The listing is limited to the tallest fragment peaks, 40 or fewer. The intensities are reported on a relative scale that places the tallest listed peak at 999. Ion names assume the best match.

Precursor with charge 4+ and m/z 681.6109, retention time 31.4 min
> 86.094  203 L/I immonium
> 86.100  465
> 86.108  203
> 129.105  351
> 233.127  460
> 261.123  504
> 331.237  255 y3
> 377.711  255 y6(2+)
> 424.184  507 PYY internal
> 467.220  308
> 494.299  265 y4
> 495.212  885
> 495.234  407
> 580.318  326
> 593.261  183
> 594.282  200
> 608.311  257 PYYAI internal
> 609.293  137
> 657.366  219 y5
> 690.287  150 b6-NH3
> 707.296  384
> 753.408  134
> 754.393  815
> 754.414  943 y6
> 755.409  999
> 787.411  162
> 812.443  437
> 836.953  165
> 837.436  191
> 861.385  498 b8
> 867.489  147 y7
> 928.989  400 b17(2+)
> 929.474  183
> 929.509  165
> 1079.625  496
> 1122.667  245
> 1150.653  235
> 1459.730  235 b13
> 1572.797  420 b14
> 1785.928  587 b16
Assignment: FKGEMNPGITLRDLVNAIPYYAIK
Estimated probability: 90%
Formula: C126H199N31O34S
Bond coverage: 9 of 23
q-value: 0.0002
Residues the ladder does not order: F1-G8, I9-D13, V15-N16, A22-K24

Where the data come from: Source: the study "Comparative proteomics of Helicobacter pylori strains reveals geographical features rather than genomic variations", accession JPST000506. Sample conditions: organism: Helicobacter pylori. The digest was prepared with trypsin.